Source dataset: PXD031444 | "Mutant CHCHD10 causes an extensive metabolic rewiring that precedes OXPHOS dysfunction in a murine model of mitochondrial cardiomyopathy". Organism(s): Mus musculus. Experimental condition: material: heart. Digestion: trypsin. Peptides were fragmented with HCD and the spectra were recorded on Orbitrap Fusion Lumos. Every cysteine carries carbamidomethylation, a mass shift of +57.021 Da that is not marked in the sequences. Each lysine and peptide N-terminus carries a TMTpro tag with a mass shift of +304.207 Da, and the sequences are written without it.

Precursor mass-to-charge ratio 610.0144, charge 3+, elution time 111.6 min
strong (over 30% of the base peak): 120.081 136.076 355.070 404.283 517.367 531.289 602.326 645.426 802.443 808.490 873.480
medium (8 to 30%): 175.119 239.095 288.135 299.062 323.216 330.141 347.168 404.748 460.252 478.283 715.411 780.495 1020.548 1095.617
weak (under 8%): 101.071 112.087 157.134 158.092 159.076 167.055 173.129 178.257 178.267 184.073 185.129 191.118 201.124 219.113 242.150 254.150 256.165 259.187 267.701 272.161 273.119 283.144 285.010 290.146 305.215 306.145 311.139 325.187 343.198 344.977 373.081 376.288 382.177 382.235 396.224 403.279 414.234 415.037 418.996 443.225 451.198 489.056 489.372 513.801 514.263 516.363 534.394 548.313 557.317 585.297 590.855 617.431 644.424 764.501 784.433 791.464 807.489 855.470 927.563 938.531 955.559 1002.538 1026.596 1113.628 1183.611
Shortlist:
1) VIQYFASIAAIGDR, 99%
PTMs: only the fixed ones
Molecular formula: C78[13C]7H135N19[15N]2O23
Calculated mass: 1827.0215 Da
Mass error: -0.1 ppm
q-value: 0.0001
Source protein: Myosin-6 (Myh6, Q02566)
Protein positions: 191-204
Fragment matches: imm Q = 101.07, imm R-17 = 112.09, imm F = 120.08, imm Y = 136.08, internal IA-28 = 157.13, y1-17 = 158.09, internal AS = 159.08, internal SI-28 = 173.13, y1 = 175.12, internal IA = 185.13, internal FA-28 = 191.12, internal SI = 201.12, internal FA = 219.11, internal IQ = 242.15, internal ASI-18 = 254.15, internal IAA = 256.17, internal ASI = 272.16, y2-17 = 273.12, internal YF-28 = 283.14, internal FAS-18 = 288.14, y2 = 290.15, tag ion = 305.22, internal FAS = 306.15, internal YF = 311.14, y3-17 = 330.14, internal ASIA = 343.20, y3 = 347.17, a1 = 376.29, internal YFA = 382.18, b1 = 404.28, y4-17 = 443.23, y4 = 460.25, a2 = 489.37, y5-17 = 514.26, b2 = 517.37, y5 = 531.29, y6-17 = 585.30, y6 = 602.33, a3 = 617.43, b3 = 645.43, y7 = 715.41, a4 = 780.50, y8-18 = 784.43, b4-17 = 791.46, y8 = 802.44, b4 = 808.49, y9-18 = 855.47, y9 = 873.48, a5 = 927.56, b5-17 = 938.53, b5 = 955.56, y10-18 = 1002.54, y10 = 1020.55, b6 = 1026.60, b7-18 = 1095.62, b7 = 1113.63, y11 = 1183.61